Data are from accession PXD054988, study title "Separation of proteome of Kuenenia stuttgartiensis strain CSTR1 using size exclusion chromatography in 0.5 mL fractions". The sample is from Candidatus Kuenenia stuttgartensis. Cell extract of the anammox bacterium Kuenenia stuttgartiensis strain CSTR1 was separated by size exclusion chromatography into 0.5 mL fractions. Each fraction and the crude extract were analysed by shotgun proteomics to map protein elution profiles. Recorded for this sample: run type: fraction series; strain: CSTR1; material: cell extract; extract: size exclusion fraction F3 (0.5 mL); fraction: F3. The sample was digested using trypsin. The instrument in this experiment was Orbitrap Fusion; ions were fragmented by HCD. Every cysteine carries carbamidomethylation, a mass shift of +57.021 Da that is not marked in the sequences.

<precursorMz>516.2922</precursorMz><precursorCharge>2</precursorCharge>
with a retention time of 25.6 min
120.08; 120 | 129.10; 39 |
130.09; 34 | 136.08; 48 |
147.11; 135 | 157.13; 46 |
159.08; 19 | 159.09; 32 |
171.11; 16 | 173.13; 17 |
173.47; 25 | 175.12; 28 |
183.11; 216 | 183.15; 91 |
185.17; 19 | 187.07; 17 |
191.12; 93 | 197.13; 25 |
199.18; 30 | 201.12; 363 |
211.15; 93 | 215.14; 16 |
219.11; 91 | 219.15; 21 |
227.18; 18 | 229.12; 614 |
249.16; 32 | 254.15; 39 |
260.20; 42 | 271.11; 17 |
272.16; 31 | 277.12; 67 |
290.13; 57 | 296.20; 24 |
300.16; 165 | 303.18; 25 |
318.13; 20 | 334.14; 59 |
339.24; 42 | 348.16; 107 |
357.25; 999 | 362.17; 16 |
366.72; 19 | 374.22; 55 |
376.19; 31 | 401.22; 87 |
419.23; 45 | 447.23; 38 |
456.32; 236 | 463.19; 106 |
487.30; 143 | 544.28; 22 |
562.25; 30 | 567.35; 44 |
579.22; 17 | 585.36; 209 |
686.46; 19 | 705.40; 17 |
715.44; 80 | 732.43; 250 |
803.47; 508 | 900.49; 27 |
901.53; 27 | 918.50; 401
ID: LDAFEVPIK
Probability: 0.99
Share of listed intensity explained: 80%
Bond coverage: 8 of 8
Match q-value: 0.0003
Protein's organism: Kuenenia stuttgartiensis
Termini: one end was not made by the enzyme
Labelled peaks: 147.11 = y1; 260.20 = y2; 357.25 = y3; 456.32 = y4; 585.36 = y5; 732.43 = y6; 366.72 = y6^2+; 803.47 = y7; 918.50 = y8; 229.12 = b2; 300.16 = b3; 447.23 = b4; 129.10 = y1-H2O; 130.09 = y1-NH3; 339.24 = y3-H2O; 567.35 = y5-H2O; 900.49 = y8-H2O; 201.12 = a2; 272.16 = a3; 419.23 = a4; 159.08 = int DA-CO; 183.15 = int PI-CO; 187.07 = int DA; 191.12 = int AF-CO; 197.13 = int VP; 211.15 = int PI; 219.11 = int AF; 277.12 = int FE; 334.14 = int DAF; 348.16 = int AFE; 376.19 = int FEV; 463.19 = int DAFE; 120.08 = immonium F